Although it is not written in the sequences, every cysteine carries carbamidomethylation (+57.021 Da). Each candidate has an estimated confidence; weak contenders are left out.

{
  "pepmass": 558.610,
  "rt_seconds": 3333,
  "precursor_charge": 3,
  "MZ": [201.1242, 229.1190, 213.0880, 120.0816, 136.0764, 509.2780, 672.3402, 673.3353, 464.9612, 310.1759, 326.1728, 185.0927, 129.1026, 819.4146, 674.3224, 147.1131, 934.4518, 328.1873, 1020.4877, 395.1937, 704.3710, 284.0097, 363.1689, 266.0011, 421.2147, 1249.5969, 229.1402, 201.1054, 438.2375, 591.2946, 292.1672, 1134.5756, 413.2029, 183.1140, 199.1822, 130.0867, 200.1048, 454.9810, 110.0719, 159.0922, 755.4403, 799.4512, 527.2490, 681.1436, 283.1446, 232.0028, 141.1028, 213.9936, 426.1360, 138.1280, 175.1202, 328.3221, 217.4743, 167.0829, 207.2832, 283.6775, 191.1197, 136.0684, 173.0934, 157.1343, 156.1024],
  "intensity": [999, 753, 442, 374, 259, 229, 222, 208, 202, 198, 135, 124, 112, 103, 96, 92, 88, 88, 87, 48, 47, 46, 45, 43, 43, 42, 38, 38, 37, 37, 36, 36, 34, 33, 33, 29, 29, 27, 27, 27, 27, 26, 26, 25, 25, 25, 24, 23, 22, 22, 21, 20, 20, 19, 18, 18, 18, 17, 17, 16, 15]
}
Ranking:
* DLVPDLSNFYAQYK isolated at M+1 50%
* DLVPDLSN(+0.98)FYAQYK 40%
Labelled peaks under the best match:
y1+: 147.1131
y2+: 310.1759
y3+: 438.2375
y4+: 509.2780
y5+: 672.3402
y6+: 819.4146
y8+: 1020.4877
y11++: 673.3353
b2+: 229.1190
b3+: 328.1873
y1-H2O+: 129.1026
y1-NH3+: 130.0867
y2-H2O+: 292.1672
y3-NH3+: 421.2147
a2+: 201.1242
internal PD-CO: 185.0927
internal AQ: 200.1048
internal PD: 213.0880
internal PDL: 326.1728
internal YAQ: 363.1689
internal PDLS: 413.2029
internal PDLSN: 527.2490
internal PDLSNF: 674.3224
imm. F: 120.0816
imm. Y: 136.0764

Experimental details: Derived from Homo sapiens. Digestion enzyme: trypsin. Fragmentation: HCD.